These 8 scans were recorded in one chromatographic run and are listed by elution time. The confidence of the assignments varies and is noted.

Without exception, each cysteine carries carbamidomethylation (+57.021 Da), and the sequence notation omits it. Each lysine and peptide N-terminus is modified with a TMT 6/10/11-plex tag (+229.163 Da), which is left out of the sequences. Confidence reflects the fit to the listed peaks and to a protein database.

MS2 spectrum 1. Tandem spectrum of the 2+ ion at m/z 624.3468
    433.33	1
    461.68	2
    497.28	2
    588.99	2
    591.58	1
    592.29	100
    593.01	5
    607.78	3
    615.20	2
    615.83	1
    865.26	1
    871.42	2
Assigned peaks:
ion	m/z
y2 +GK	433.33
Peptide call: M[Oxidation]FGYAGK (confidence 65%)

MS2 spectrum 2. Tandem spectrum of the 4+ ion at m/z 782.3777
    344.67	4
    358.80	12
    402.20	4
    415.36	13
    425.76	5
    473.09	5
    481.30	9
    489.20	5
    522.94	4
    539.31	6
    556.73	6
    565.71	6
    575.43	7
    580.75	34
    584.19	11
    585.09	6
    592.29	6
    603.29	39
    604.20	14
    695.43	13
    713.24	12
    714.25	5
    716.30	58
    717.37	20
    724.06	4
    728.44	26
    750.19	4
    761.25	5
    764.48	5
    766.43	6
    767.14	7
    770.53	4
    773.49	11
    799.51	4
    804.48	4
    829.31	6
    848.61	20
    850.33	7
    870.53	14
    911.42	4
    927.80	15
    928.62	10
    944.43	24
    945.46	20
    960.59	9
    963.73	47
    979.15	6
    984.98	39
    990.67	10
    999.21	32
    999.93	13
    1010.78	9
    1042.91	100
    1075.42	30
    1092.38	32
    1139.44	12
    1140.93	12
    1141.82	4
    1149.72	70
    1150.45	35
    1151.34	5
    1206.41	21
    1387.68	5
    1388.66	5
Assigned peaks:
ion	m/z
y8 2+	539.31
b3 +TAS	489.20
b4 +N	603.29
b5 +I	716.30
b5 2+	358.80
b6 +I	829.31
b6 2+	415.36
b7 +D	944.43
b12	1387.68
y20-H2O 2+	1139.44
b17 2+ or b24 3+	960.59
b4 iso1	604.20
b5 iso1	717.37
b12 iso1	1388.66
Peptide call: TASNIIDVSAADSQGMEQHEYMDRAR isolated at M+2 (confidence 70%)

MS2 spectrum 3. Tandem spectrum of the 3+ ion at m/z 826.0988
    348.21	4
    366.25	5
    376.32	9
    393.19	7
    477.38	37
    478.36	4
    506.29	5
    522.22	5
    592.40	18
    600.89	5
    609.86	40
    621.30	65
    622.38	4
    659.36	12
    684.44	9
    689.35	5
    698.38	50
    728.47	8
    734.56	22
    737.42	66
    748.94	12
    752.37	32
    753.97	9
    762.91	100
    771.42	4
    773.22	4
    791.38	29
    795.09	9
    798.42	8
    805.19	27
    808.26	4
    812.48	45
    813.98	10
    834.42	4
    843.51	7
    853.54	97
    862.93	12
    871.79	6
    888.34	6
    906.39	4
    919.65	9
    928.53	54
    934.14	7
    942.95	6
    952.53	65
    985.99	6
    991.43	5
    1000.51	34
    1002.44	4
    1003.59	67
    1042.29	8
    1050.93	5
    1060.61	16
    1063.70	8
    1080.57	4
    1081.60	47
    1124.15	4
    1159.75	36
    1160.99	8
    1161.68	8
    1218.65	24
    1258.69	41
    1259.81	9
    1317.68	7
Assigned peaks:
ion	m/z
y1 +K	376.32
y2 +T	477.38
y3 +D	592.40
y4 +C	752.37
y5 +T	853.54
y6 +V	952.53
y7 +E	1081.60
y8 +H	1218.65
y8 2+	609.86
y9 +V	1317.68
y9 2+	659.36
y11 2+ +GV	737.42
y12 2+ +N[Deamidated]	795.09
y13 2+ +P	843.51
y15 2+ +LG	928.53
y16 2+ +D	985.99
b1 +Y	393.19
b2 +I	506.29
b3 +D	621.30
b4 +L	734.56
b5 +G	791.38
b7 +PN[Deamidated]	1003.59
b8 +G	1060.61
b9 +V	1159.75
b10 +V	1258.69
b11 2+ +H	698.38
b12 2+ +E	762.91
b13 2+ +V	812.48
b15 2+ +TC	942.95
b16 2+ +D	1000.51
y11-H2O 2+	728.47
y15-H2O 2+	919.65
b12-H2O 2+	753.97
b15-H2O 2+	934.14
b14 2+ or y14-H2O 2+	862.93
b3 iso1	622.38
b10 iso1	1259.81
Peptide call: YIDLGPN[Deamidated]GVVHEVTCDTK (confidence 99%)
Calculated mass: 2475.2721 Da; Bonds covered: 17 of 17

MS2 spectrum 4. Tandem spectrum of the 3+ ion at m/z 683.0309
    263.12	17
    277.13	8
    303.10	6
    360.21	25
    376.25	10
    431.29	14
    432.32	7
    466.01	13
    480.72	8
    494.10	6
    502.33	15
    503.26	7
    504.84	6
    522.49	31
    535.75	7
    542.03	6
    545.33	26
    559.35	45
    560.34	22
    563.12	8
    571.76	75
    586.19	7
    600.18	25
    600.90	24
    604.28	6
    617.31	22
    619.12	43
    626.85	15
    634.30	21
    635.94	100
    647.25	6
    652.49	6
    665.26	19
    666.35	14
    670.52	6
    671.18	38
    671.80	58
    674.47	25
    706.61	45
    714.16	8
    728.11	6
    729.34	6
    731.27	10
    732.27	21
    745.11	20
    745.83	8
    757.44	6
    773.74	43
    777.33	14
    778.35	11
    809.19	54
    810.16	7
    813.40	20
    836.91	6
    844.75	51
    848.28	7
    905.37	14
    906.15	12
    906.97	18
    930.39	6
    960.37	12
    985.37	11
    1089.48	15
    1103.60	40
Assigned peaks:
ion	m/z
y2 +QR	303.10
y3 +G	360.21
y4 +A	431.29
y5 +A	502.33
y6 +G	559.35
y7 +F	706.61
y8 +A	777.33
y9 +A	848.28
y10 +G	905.37
b6	930.39
b6 2+	466.01
b7 2+ +L	522.49
b10 2+ +VGA	635.94
b11 2+ +A	671.80
b12 2+ +F	745.11
b13 2+ +G	773.74
b14 2+ +A	809.19
b15 2+ +A	844.75
b4-H2O	670.52
b10-H2O 2+	626.85
y6 iso1	560.34
Peptide call: EN[Deamidated]TLNQLVGAAFGAAGQR (confidence 55%) or ENTLN[Deamidated]QLVGAAFGAAGQR (confidence 25%) or ENTLNQ[Deamidated]LVGAAFGAAGQR (confidence 10%)
Too few site-determining ions to place the modification firmly.

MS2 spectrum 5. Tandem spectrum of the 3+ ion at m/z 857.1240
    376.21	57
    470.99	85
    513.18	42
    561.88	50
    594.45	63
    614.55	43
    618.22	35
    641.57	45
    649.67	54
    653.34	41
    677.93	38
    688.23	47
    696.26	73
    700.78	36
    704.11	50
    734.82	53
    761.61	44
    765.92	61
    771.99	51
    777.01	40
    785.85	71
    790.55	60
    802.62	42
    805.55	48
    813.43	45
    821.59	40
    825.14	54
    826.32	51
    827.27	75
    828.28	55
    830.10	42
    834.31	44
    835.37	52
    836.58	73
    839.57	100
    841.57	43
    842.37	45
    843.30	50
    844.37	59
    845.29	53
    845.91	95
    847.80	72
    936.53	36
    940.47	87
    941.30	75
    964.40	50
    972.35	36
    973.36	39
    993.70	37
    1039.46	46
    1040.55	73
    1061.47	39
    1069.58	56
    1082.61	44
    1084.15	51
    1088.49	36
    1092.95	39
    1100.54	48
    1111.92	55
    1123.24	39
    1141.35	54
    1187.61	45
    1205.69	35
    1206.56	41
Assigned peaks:
ion	m/z
y1 +K	376.21
y2 +H	513.18
y5 +DNT	843.30
y6 +E	972.35
y7 +Q	1100.54
y8 +S	1187.61
b4	696.26
b5 +M	827.27
b6 +L	940.47
b7 +V	1039.46
b11 2+	734.82
Peptide call: GVYFMLVTLQSQEDNTHK isolated at M+1 (confidence 99%)
Calculated mass: 2567.3460 Da; Bonds covered: 10 of 17

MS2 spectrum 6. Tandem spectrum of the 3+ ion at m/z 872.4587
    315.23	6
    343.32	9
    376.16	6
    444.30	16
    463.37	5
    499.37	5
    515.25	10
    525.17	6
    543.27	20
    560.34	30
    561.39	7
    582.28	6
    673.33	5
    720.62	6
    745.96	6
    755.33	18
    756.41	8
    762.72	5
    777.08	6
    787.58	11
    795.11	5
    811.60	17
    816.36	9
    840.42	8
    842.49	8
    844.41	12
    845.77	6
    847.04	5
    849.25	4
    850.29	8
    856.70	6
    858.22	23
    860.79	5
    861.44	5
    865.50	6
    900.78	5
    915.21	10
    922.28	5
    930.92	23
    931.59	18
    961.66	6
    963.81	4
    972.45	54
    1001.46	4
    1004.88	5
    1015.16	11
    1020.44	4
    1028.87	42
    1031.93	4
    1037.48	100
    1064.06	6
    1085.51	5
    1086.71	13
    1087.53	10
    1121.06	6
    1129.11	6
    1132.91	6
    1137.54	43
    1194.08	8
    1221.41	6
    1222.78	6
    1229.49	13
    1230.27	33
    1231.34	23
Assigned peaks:
ion	m/z
y1 +K	376.16
y2 +S	463.37
y3 +P	560.34
y4 +I	673.33
y5 +N	787.58
y14 2+	930.92
y16 2+ +PD	1037.48
y17 2+ +V	1086.71
y18 2+ +T	1137.54
b1 +L	343.32
b2 +T	444.30
b3 +V	543.27
b5 +PD	755.33
b12 2+	777.08
b13 2+ +Y	858.22
b14 2+ +L	915.21
b15 2+ +N	972.45
b16 2+ +I	1028.87
a1	315.23
a3	515.25
y3 iso1	561.39
b5 iso1	756.41
Peptide call: LTVPDDMAANCIYLNIPSK plus a sodium ion in place of a proton (+21.982 Da), site not determined (confidence 90%)

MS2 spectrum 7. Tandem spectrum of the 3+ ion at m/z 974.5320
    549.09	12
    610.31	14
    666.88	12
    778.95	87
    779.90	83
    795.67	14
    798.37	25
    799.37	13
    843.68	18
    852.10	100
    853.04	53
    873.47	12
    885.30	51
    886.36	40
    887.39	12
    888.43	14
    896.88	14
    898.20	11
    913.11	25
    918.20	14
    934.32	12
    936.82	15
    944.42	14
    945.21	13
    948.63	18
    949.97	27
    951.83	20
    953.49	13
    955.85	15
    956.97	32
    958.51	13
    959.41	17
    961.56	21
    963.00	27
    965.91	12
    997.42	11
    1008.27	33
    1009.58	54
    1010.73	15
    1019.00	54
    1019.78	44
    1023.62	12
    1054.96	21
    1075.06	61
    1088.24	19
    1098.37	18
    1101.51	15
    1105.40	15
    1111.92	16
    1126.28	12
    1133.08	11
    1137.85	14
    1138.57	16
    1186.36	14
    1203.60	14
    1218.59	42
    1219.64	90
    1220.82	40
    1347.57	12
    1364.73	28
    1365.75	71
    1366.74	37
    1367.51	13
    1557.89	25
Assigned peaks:
ion	m/z
y9	1009.58
y11 +PL	1219.64
y11 2+	610.31
y12 2+ +L	666.88
y14 +PQ	1557.89
y17 2+ +GPL	913.11
y19 2+ +PD	1019.00
b5	798.37
b6 +S	885.30
b11	1364.73
b13 2+ +PQ	795.67
b14 2+ +L	852.10
b16 2+ +PL	956.97
b5 iso1	799.37
y9 iso1	1010.73
y11 iso1	1220.82
Peptide call: NVNQLSPDGPLPQLPLPYIN[Deamidated]SSATR (confidence 55%) or NVNQLSPDGPLPQLPLPYINSSATR isolated at M+1 (confidence 15%)
A deamidated peptide is hard to tell from a heavier isotope of the unmodified one.

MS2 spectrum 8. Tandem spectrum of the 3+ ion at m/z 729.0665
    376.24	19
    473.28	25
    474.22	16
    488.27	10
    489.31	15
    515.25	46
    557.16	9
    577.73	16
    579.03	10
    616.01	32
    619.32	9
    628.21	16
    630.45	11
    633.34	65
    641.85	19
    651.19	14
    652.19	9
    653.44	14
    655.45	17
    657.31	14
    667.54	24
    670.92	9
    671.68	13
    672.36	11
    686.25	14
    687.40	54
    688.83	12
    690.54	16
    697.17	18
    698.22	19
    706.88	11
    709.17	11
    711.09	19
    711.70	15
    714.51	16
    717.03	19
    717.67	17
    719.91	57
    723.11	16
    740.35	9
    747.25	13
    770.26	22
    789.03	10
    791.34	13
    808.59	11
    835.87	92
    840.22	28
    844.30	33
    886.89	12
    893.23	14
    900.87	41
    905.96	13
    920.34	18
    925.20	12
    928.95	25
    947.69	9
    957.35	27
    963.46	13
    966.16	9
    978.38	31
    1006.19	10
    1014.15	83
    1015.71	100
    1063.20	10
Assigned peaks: -
Peptide call: unidentified

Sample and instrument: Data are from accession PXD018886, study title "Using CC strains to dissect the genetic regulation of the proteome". The sample derives from Mus musculus. Conditions of this sample: material: liver; strain: Collaborative Cross inbred strains (mixed); mixed: 10 Collaborative Cross mice of both sexes plus pooled reference channel. Digested with trypsin. MS2 spectra: CID, acquired on Orbitrap Fusion Lumos. The fragment scans are low resolution (about ±0.5 m/z).